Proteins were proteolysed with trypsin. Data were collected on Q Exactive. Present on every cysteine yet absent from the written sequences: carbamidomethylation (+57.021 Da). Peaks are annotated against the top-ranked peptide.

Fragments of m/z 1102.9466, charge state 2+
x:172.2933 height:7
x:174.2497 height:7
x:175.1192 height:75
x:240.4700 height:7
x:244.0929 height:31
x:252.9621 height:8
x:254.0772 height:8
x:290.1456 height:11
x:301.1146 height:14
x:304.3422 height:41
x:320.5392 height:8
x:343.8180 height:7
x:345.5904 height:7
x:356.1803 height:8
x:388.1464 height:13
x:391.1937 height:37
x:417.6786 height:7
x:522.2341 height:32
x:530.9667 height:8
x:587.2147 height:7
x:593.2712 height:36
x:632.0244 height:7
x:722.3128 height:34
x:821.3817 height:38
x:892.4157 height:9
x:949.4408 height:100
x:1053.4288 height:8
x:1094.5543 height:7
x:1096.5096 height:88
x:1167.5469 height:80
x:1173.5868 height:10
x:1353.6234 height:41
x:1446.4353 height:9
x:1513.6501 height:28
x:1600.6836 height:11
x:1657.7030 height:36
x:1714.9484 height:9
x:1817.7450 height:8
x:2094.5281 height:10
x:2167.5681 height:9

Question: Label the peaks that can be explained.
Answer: y1 (175.1192), y2 (290.1456), y3 (391.1937), y4 (522.2341), y5 (593.2712), y6 (722.3128), y7 (821.3817), y8 (892.4157), y9 (949.4408), y10 (1096.5096), y11 (1167.5469), y12 (1353.6234), y13 (1513.6501), y14 (1600.6836), y15 (1657.7030), y16 (1817.7450), b2 (244.0929), b3 (301.1146), b4 (388.1464)

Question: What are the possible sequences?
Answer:
1. DQGSCGSCWAFGAVEAMTDR (almost certain)

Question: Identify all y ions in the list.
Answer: y1, y2, y3, y4, y5, y6, y7, y8, y9, y10, y11, y12, y13, y14, y15 and y16.